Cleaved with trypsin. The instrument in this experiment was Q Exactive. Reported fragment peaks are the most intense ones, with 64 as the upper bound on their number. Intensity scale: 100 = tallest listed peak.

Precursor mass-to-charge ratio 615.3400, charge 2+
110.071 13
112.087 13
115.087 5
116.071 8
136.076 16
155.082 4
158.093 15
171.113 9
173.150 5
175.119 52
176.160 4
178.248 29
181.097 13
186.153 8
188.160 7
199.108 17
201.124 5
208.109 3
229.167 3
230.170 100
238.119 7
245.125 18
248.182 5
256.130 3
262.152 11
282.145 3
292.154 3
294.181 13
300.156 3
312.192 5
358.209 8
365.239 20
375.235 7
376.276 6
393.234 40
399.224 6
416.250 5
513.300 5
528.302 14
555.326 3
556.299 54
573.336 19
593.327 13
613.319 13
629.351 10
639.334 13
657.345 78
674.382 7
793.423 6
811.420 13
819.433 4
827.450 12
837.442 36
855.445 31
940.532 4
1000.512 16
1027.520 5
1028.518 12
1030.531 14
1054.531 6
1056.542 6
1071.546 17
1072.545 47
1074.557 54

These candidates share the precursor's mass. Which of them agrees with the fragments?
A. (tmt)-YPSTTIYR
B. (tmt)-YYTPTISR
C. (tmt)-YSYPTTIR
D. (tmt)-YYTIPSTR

B, (tmt)-YYTPTISR. Matched fragment ions of the b and y series: 3 for A, 10 for B, 4 for C and 7 for D.

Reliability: almost certain, 99%
Assigned peaks:
m/z 112.087: imm(R-NH3)
m/z 136.076: imm(Y)
m/z 158.093: y1-NH3+
m/z 171.113: internal-TP-CO
m/z 175.119: y1+
m/z 181.097: internal-TP-H2O
m/z 199.108: internal-TP
m/z 201.124: internal-IS
m/z 230.170: whole tag
m/z 245.125: y2-NH3+
m/z 262.152: y2+
m/z 282.145: internal-TPT-H2O
m/z 294.181: internal-PTI-H2O
m/z 300.156: internal-TPT
m/z 312.192: internal-PTI
m/z 358.209: y3-NH3+
m/z 365.239: a1+
m/z 375.235: y3+
m/z 393.234: b1+
m/z 399.224: internal-PTIS
m/z 528.302: a2+
m/z 555.326: y5-H2O+
m/z 556.299: b2+
m/z 573.336: y5+
m/z 629.351: a3+
m/z 639.334: b3-H2O+
m/z 657.345: b3+
m/z 674.382: y6+
m/z 819.433: y7-H2O+
m/z 827.450: a5+
m/z 837.442: y7+
m/z 855.445: b5+